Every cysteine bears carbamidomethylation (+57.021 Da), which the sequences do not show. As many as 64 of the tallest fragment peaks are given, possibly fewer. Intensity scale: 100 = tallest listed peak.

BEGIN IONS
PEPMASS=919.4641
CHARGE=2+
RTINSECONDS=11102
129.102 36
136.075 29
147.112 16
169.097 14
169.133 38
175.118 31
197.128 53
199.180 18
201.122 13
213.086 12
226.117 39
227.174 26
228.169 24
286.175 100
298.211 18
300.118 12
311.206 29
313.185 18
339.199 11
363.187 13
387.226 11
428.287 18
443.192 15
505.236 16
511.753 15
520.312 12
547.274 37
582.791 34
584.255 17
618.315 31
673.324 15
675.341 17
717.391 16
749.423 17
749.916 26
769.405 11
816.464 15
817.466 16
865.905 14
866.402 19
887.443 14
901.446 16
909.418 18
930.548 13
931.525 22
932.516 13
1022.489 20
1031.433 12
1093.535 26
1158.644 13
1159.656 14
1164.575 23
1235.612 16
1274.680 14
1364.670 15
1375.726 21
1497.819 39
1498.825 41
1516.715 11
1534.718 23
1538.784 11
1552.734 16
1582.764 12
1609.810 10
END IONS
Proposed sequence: NAHNFPLDLAAAESTPVA
Match confidence: 0.90
Formula: C81H124N22O27
Error: +7.1 ppm
Share of listed intensity explained: 27%
Observed mass: 1836.914 Da
Labelled peaks: 286.175 y3, 387.226 y4, 511.753 b9 2+, 547.274 b10 2+, 582.791 b11 2+, 584.255 b5, 618.315 b12 2+, 909.418 b8, 1093.535 b10, 1164.575 b11, 1235.612 b12, 1534.718 b15-H2O, 1552.734 b15

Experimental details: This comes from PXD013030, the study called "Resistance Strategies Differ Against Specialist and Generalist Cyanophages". The sample: organism: Synechococcus; treatment: cyanophage infection. Enzymatic digestion was performed using trypsin. Setup: Q Exactive, HCD.